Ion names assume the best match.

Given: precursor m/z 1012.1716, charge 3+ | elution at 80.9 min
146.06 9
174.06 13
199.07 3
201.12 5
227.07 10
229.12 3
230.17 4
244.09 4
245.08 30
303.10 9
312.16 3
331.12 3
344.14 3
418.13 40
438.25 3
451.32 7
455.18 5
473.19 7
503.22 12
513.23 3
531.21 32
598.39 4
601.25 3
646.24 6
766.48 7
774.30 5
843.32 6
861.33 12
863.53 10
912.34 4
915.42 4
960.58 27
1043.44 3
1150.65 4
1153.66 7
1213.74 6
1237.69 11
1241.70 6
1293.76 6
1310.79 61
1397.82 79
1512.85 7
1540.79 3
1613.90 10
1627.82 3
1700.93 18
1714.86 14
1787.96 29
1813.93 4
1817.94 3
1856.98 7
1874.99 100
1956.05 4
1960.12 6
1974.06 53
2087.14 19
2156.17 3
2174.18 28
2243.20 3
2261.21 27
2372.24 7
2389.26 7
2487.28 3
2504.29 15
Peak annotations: y_1+ at 451.32; y_2+ at 598.39; y_4+ at 766.48; y_5+ at 863.53; y_6+ at 960.58; y_8+ at 1213.74; y_9+ at 1310.79; y_10+ at 1397.82; y_11+ at 1512.85; y_12+ at 1613.90; y_13+ at 1700.93; y_14+ at 1787.96; y_15+ at 1874.99; y_16+ at 1974.06; y_17+ at 2087.14; y_18+ at 2174.18; y_19+ at 2261.21; y_20+ at 2389.26; y_21+ at 2504.29; b_1+ at 174.06; b_2+ at 303.10; b_3+ at 418.13; b_4+ at 531.21; b_5+ at 646.24; b_6+ at 774.30; b_7+ at 861.33; y_9-NH3+ at 1293.76; y_15-H2O+ at 1856.98; y_16-H2O+ at 1956.05; y_18-H2O+ at 2156.17; y_19-H2O+ at 2243.20; y_20-NH3+ at 2372.24; y_21-NH3+ at 2487.28; b_7-H2O+ at 843.32; b_9-H2O+ at 1043.44; a_1+ at 146.06; a_4+ at 503.22; internal SL at 201.12; internal ED-H2O at 227.07; internal DI at 229.12; internal DQ at 244.09; internal ED at 245.08; internal DQS at 331.12; internal DID at 344.14; internal SPPR at 438.25; internal EDID at 473.19
Suggested sequence: [Acetyl]-MEDIDQSSLVSSSTDSPPRPPPAFK[TMTpro], 0.99
Mods: acetylation on the N-terminus and a TMTpro tag on K25
Formula: C125[13C]7H209N31[15N]2O46S
Precursor mass error: +0.1 ppm
Share of listed intensity explained: 90%
Source protein: Reticulon-4 (Rtn4, Q9JK11)
Species: Rattus norvegicus
Measured neutral mass: 3033.493 Da
Order not shown by the fragments: P18-R19, P22-A23

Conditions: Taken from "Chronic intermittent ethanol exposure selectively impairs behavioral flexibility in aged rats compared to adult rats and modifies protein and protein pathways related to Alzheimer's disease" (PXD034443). Taxon: Rattus norvegicus. Recorded for this sample: material: hippocampus; time: aged (70 weeks old at start); tmt mix: ethanol gavage and water gavage rats; fraction: 16. Proteolysis: trypsin. Data acquired on Q Exactive HF.